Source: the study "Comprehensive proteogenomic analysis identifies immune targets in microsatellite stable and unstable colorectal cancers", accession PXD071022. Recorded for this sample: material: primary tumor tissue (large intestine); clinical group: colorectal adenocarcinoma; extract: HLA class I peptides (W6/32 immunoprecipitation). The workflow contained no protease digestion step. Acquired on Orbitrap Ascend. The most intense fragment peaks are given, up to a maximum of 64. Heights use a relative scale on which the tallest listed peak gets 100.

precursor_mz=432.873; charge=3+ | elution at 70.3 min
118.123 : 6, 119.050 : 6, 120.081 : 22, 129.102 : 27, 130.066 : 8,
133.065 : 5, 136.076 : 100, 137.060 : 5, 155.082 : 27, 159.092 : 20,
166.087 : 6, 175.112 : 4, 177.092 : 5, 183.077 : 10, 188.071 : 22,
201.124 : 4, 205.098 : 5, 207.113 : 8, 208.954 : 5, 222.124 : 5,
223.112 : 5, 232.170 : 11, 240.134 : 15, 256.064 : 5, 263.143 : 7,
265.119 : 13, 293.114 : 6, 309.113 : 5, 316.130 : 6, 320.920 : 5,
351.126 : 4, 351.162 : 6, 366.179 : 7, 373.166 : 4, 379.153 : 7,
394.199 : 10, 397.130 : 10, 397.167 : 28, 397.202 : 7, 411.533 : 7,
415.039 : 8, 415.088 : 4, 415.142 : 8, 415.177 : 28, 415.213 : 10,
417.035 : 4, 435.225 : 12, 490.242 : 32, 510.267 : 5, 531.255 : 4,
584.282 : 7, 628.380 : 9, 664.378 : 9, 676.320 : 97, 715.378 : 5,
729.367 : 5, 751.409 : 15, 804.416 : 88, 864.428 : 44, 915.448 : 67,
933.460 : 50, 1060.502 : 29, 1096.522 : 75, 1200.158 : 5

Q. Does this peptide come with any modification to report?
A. No modifications to list.

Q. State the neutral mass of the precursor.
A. 1295.597 Da, obtained as 3 × (m/z − 1.00728).

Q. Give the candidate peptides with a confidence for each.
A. EAYEKWREW (99%)

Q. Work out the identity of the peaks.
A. 136.076 -> imm. Y, 159.092 -> imm. W, 183.077 -> b2-H2O+, 205.098 -> y1+, 265.119 -> int. YE-CO, 293.114 -> int. YE, 316.130 -> y2-H2O+, 366.179 -> y7+++, 394.199 -> y5-NH3++, 490.242 -> y3+, 584.282 -> y8++, 676.320 -> y4+, 804.416 -> y5+, 915.448 -> y6-H2O+, 933.460 -> y6+, 1096.522 -> y7+